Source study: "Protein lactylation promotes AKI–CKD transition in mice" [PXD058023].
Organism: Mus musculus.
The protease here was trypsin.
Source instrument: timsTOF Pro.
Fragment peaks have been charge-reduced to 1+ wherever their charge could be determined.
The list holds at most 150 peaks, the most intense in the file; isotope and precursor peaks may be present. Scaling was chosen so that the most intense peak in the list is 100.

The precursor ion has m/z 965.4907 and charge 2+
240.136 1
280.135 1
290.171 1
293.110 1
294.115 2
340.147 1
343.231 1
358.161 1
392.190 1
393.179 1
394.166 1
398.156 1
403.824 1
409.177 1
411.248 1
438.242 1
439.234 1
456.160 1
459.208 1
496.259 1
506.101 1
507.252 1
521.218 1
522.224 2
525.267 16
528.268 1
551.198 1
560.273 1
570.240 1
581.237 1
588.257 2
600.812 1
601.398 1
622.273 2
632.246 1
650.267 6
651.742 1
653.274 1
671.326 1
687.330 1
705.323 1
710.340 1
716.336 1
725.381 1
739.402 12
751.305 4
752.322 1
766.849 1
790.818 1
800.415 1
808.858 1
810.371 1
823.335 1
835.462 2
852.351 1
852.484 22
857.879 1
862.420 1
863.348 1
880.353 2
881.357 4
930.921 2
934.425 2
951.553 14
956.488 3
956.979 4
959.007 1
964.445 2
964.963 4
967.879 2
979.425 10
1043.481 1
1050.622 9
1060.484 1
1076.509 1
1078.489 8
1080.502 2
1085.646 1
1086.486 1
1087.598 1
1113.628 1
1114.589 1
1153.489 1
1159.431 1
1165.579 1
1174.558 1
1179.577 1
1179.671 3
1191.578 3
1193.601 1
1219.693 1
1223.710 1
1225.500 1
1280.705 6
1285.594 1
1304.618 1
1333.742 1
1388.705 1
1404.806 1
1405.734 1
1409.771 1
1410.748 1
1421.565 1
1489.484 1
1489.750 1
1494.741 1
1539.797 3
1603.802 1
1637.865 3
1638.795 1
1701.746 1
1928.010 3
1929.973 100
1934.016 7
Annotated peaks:
b_2 293.110
internal-EVE 358.161
y_3 438.242
internal-VEET 459.208
y_4-18 507.252
b_4 521.218
y_4 525.267
a_5 622.273
b_5-18 632.246
b_5 650.267
y_5 739.402
b_6 751.305
y_6-17 835.462
y_6 852.484
b_7 880.353
y_7 951.553
parent-18(2+) 956.488
b_8 979.425
y_8 1050.622
b_9-18 1060.484
b_9 1078.489
y_9 1179.671
b_10 1191.578
y_10 1280.705
b_11-17 1388.705
y_11 1409.771
y_13 1637.865
b_13-17 1638.795
parent 1929.973
Suggested sequence: YEVEETEVVIK(+86.04)SYQK
Estimated confidence: 90%
Theoretical neutral mass: 1928.9619 Da
Backbone bonds with an ion: 10 of 14
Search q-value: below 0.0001
Protein: Caldesmon 1 (Cald1, E9QA15)
Position in protein: 160-174
Taxon: Mus musculus
Precursor neutral mass: 1928.967 Da